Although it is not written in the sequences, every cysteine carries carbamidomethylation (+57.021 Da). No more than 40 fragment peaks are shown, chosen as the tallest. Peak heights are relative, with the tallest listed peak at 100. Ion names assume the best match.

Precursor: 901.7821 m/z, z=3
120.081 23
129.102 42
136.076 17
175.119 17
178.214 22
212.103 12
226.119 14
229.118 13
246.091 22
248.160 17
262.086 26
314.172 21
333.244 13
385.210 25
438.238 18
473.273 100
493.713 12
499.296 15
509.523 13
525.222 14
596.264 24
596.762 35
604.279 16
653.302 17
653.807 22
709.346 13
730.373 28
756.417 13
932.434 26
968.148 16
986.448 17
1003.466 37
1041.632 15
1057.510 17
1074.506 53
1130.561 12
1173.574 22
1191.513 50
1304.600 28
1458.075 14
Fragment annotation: no ion series assigned
Call: no peptide assigned
Measured neutral mass: 2702.324 Da

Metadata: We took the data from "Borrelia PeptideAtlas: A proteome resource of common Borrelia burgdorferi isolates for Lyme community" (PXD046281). The sample comes from Borreliella burgdorferi. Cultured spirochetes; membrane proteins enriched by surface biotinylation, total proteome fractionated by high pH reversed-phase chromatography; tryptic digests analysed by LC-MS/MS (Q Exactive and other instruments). Experimental condition: run type: fraction series; strain: B31-5A4; extract: total proteome, high pH reversed-phase fractionation; fraction: fraction 4.